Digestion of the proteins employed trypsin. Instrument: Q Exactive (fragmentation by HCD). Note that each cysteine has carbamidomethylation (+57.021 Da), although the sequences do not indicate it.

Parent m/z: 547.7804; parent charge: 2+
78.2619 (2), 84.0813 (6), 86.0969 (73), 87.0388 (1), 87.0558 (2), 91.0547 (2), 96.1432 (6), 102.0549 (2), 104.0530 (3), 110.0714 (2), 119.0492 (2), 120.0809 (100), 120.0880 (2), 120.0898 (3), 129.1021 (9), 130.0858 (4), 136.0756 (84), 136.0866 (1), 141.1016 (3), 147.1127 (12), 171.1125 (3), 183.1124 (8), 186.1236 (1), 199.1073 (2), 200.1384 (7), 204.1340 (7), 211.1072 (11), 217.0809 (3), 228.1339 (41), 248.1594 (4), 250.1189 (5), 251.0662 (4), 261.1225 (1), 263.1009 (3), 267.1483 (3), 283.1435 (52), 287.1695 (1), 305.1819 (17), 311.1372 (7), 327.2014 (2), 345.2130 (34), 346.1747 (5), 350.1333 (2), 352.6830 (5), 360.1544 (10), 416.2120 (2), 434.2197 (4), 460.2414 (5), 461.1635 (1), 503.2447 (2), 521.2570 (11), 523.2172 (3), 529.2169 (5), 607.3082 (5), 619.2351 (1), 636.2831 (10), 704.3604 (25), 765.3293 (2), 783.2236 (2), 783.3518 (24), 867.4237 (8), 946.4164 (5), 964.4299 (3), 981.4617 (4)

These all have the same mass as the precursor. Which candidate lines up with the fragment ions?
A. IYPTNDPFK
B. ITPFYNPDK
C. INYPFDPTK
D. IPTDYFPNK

C = INYPFDPTK. Matched b and y ions per candidate: 2 for A, 3 for B, 11 for C and 3 for D.

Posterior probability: 99%
Annotation: {"84.08": "imm. K-NH3", "86.10": "imm. L/I", "87.06": "imm. N", "120.08": "imm. F", "129.10": "y1-H2O", "130.09": "y1-NH3", "136.08": "imm. Y", "147.11": "y1", "171.11": "PT-CO internal", "199.11": "PT internal", "200.14": "a2", "211.11": "b2-NH3", "228.13": "b2", "248.16": "y2", "261.12": "YP internal", "263.10": "FD internal", "327.20": "y3-H2O", "345.21": "y3", "352.68": "y6++", "360.15": "PFD internal", "434.22": "y7++", "460.24": "y4", "523.22": "YPFD internal", "607.31": "y5", "704.36": "y6", "867.42": "y7", "981.46": "y8"}